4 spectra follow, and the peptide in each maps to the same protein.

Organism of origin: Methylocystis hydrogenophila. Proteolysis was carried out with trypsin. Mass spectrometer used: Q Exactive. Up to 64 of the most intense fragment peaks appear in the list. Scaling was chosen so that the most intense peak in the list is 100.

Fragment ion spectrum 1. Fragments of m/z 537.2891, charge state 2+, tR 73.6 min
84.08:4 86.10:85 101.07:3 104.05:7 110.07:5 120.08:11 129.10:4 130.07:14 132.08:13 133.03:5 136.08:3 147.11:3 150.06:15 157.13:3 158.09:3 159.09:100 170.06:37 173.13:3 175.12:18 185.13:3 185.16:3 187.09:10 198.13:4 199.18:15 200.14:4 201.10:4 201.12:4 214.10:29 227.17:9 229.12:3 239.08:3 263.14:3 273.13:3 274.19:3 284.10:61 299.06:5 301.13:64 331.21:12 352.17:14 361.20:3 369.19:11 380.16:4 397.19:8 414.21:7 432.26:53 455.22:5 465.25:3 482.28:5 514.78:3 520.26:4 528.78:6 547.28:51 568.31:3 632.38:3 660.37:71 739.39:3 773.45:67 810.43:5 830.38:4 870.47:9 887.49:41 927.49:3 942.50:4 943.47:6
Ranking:
  WNILDTGVR (prob. 99%)
Marked peaks: 86.10 = imm(L/I) | 158.09 = y1-NH3 | 159.09 = imm(W) | 175.12 = y1 | 199.18 = internal IL-CO | 201.12 = internal LD-CO | 227.17 = internal IL | 229.12 = internal LD | 273.13 = a2 | 274.19 = y2 | 284.10 = b2-NH3 | 301.13 = b2 | 331.21 = y3 | 397.19 = b3-NH3 | 414.21 = b3 | 432.26 = y4 | 528.78 = prec-NH3^2+ | 547.28 = y5 | 660.37 = y6 | 773.45 = y7 | 870.47 = y8-NH3 | 887.49 = y8

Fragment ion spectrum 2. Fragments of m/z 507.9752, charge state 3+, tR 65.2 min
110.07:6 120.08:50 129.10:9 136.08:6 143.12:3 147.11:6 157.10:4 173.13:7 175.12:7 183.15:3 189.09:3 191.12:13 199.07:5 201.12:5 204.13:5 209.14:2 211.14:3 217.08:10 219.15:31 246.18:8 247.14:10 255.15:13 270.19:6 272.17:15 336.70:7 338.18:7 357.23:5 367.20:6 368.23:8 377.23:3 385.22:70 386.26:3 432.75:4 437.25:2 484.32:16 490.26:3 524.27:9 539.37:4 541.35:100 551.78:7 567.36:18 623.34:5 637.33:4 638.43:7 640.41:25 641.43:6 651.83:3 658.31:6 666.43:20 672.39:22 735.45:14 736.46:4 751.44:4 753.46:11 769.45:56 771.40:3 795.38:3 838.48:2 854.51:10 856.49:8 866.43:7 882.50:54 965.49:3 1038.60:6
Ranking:
  TVRPIVSEVGVLPR (prob. 99%)
Marked peaks: 129.10 = internal VG-CO | 157.10 = internal VG | 173.13 = a2 | 175.12 = y1 | 183.15 = internal PI-CO | 189.09 = internal SE-CO | 199.07 = internal SE-H2O | 201.12 = b2 | 211.14 = internal PI | 217.08 = internal SE | 255.15 = y2-NH3 | 272.17 = y2 | 357.23 = b3 | 368.23 = y3-NH3 | 377.23 = b7^2+ | 432.75 = b8-H2O^2+ | 437.25 = b4-NH3 | 484.32 = y4 | 539.37 = a5 | 541.35 = y5 | 567.36 = b5 | 638.43 = a6 | 640.41 = y6 | 666.43 = b6 | 735.45 = b7-H2O | 753.46 = b7 | 838.48 = y8-H2O | 854.51 = a8 | 856.49 = y8 | 882.50 = b8 | 1038.60 = b10

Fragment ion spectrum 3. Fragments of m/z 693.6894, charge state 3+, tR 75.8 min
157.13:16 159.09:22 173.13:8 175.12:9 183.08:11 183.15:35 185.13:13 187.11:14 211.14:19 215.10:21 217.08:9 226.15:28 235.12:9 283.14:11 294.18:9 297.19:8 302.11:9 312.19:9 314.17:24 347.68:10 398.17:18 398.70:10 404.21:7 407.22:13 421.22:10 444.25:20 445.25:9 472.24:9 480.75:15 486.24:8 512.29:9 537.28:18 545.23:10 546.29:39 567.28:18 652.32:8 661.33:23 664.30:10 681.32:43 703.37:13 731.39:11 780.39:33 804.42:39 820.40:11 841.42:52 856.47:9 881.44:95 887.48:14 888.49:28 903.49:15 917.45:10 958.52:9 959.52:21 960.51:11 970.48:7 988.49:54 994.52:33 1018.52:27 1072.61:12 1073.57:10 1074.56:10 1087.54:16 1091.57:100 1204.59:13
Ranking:
  APKPGQDFFPLTVNYQEK (prob. 99%)
Marked peaks: 183.15 = internal PL-CO | 211.14 = internal PL | 226.15 = internal PK | 283.14 = internal PGQ | 294.18 = internal PLT-H2O | 297.19 = b3 | 312.19 = internal PLT | 347.68 = b7^2+ | 398.17 = internal PGQD | 404.21 = y3 | 421.22 = b8^2+ | 486.24 = b9-NH3^2+ | 537.28 = y9-H2O^2+ | 545.23 = internal PGQDF | 546.29 = y9^2+ | 567.28 = y4 | 681.32 = y5 | 780.39 = y6 | 841.42 = b8 | 881.44 = y7 | 970.48 = b9-H2O | 988.49 = b9 | 994.52 = y8 | 1073.57 = y9-H2O | 1091.57 = y9

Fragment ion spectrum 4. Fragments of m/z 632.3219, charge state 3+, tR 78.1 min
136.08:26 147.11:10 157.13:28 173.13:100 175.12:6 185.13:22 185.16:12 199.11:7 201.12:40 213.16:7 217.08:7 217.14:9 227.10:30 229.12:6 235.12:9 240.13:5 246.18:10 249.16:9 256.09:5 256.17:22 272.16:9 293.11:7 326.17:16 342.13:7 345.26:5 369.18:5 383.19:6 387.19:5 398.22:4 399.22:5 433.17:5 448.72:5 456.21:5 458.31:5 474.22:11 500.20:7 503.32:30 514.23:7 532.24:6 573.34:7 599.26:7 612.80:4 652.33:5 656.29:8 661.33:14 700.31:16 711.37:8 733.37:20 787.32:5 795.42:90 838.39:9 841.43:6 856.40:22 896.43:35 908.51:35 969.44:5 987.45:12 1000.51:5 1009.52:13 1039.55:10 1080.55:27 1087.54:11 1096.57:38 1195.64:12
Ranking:
  SIASDPEVGMIYEGTVVK (prob. 98%)
Marked peaks: 136.08 = imm(Y) | 147.11 = y1 | 173.13 = y3^2+ | 199.11 = internal PE-CO | 201.12 = b2 | 227.10 = internal PE | 229.12 = internal EV | 246.18 = y2 | 272.16 = b3 | 293.11 = internal YE | 326.17 = internal PEV | 342.13 = internal DPE | 383.19 = internal PEVG | 387.19 = internal IASD | 398.22 = y7^2+ | 456.21 = b5-H2O | 474.22 = b5 | 503.32 = y5 | 514.23 = internal PEVGM | 700.31 = b7 | 711.37 = y13^2+ | 795.42 = y7 | 838.39 = b9-H2O | 856.40 = b9 | 908.51 = y8 | 969.44 = b10-H2O | 987.45 = b10 | 1039.55 = y9 | 1096.57 = y10 | 1195.64 = y11
Another precursor seems to contribute: AIALYC(cam)DLVAR, 2+, precursor 632.84. Ions: 175.12 = y1 | 185.13 = b2 | 256.17 = b3 | 458.31 = y4 | 733.37 = y6 | 896.43 = y7 | 1009.52 = y8 | 1080.55 = y9

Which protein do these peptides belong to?
Polyribonucleotide nucleotidyltransferase (pnp, A0A9W6GSX5, Methylocystis echinoides).

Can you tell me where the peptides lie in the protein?
APKPGQDFFPLTVNYQEK (49-66), WNILDTGVR (308-316), TVRPIVSEVGVLPR (324-337), SIASDPEVGMIYEGTVVK (615-632).

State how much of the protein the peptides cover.
8%, that is 59 of 718 residues.